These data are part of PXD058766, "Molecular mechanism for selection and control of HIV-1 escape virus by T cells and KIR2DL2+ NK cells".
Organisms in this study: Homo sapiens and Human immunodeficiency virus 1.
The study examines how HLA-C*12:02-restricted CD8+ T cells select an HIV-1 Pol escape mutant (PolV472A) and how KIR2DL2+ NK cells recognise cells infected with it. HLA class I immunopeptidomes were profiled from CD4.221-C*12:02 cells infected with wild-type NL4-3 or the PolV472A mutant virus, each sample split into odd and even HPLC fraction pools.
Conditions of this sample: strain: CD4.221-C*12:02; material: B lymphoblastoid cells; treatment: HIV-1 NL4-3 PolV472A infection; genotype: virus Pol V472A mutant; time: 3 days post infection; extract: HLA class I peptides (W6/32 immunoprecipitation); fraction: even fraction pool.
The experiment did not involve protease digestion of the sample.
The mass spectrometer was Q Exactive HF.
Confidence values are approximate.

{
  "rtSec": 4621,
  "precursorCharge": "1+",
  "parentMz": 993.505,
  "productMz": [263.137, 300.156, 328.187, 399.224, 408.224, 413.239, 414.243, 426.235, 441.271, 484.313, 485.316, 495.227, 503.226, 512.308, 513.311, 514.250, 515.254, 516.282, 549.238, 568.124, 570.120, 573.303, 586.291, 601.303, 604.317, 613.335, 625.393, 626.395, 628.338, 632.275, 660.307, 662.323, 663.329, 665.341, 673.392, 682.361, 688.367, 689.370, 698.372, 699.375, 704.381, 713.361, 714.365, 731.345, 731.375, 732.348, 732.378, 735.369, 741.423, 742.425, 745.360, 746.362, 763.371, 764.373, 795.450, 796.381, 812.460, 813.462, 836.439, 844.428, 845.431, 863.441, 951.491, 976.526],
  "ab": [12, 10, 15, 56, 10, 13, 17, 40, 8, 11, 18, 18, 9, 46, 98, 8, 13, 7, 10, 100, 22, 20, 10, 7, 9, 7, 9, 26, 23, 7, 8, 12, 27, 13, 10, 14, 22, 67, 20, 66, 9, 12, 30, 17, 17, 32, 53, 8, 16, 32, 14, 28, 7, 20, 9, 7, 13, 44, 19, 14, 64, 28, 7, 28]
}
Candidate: SAFPLSQPF [90%]
PTMs: none
Formula: C48H68N10O13
Monoisotopic mass: 992.4967 Da
Intensity explained: 6%
Bonds covered: 3 of 8
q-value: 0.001
Protein match: Cell cycle and apoptosis regulator protein 2 (CCAR2, Q8N163)
Residues: 265-273
Species: Homo sapiens
Observed mass: 992.498 Da
Stretches of unproven order: S1-F3, P4-L5, S6-Q7, P8-F9
Explained peaks: y2 (263.137); b5 (516.282); y5-18 (573.303); y6 (688.367); b7-18 (713.361); b7 (731.375)